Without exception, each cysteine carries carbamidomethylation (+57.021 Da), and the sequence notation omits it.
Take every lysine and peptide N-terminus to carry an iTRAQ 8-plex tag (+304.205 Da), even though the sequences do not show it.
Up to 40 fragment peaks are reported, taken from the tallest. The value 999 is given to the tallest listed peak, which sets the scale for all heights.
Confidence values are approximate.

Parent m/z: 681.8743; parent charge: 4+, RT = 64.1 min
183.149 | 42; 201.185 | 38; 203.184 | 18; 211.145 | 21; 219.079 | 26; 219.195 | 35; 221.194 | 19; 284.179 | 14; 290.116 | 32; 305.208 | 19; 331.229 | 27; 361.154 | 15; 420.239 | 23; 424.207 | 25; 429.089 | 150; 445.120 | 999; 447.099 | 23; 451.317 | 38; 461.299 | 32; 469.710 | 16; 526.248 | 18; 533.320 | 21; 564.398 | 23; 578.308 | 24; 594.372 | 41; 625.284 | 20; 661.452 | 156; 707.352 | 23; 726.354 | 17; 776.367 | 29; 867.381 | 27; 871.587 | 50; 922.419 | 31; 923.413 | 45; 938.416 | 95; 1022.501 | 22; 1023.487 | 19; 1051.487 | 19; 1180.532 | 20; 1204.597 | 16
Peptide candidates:
- GTDECAIESIAM(+15.99)AAIPIPKL	probable
PTMs: oxidation on M12
Formula: C105[13C]14H202N28[15N]2O37S2
Theoretical neutral mass: 2723.4699 Da
Intensity explained: 21%
Cleavages seen: 9 of 19
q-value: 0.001
Source protein: Dipeptidyl peptidase 1 (Ctsc, P80067)
Protein positions: 443-462
Residues whose order the peaks leave open: G1-D3, S9-I15, P16-I17, K19-L20
Labelled peaks: 564.398 = y2, 661.452 = y3, 331.229 = y3²⁺, 871.587 = y5, 578.308 = b3, 707.352 = b4, 867.381 = b5, 938.416 = b6, 1051.487 = b7, 1180.532 = b8, 305.208 = tag ion

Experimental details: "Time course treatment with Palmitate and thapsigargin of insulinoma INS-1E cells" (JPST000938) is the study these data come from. The sample was sourced from Rattus rattus. Recorded for this sample: material: INS-1E insulinoma cells; strain: INS-1E. Proteolysis was carried out with trypsin. Measured on LTQ Orbitrap Velos (HCD).